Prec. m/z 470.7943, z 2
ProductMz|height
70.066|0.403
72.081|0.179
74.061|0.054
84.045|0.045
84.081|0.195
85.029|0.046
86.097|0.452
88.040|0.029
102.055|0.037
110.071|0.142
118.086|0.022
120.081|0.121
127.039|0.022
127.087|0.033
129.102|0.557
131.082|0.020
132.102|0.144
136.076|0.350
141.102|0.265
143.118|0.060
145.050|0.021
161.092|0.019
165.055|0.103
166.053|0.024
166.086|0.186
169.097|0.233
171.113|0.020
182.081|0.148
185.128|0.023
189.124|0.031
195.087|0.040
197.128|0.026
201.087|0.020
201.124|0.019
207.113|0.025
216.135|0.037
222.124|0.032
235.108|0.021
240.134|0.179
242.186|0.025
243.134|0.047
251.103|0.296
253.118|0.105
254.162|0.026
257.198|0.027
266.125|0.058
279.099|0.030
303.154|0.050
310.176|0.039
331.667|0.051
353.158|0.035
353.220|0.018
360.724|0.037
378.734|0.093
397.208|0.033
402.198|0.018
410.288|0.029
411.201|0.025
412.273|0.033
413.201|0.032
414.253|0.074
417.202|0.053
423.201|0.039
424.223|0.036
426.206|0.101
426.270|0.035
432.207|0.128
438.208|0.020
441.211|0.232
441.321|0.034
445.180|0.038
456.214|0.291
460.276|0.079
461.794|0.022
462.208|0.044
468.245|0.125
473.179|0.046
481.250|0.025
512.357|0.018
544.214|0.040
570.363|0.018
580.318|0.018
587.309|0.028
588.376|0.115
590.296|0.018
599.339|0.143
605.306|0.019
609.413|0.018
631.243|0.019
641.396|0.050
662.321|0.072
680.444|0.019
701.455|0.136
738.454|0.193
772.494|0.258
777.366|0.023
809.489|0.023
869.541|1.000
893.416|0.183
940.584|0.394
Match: APALKKAEI, 99%
PTMs: none | Elemental formula: C43H77N11O12 | Monoisotopic mass: 939.5753 Da | Explained intensity: 43% | Backbone bonds with an ion: 8 of 8 | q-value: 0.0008
Annotation: imm P (70.066); imm E-H2O (84.045); imm K-NH3 (84.081); imm L/I (86.097); imm E (102.055); y1 (132.102); a2 (141.102); b2 (169.097); b3-H2O (222.124); b3 (240.134); y2-H2O (243.134); b4 (353.220); y8-H2O 2+ (426.270); internal ALKK (441.321); y4 (460.276); p-H2O 2+ (461.794); y5-H2O (570.363); y5 (588.376); b6 (609.413); b7 (680.444); y6 (701.455); y7 (772.494); b8 (809.489); y8 (869.541); p (940.584)

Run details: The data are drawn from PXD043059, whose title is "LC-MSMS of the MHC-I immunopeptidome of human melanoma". Source species: Homo sapiens. Conditions of this sample: extract: MHC class I immunoprecipitated peptides. Protease: none. Instrument of acquisition: orbitrap.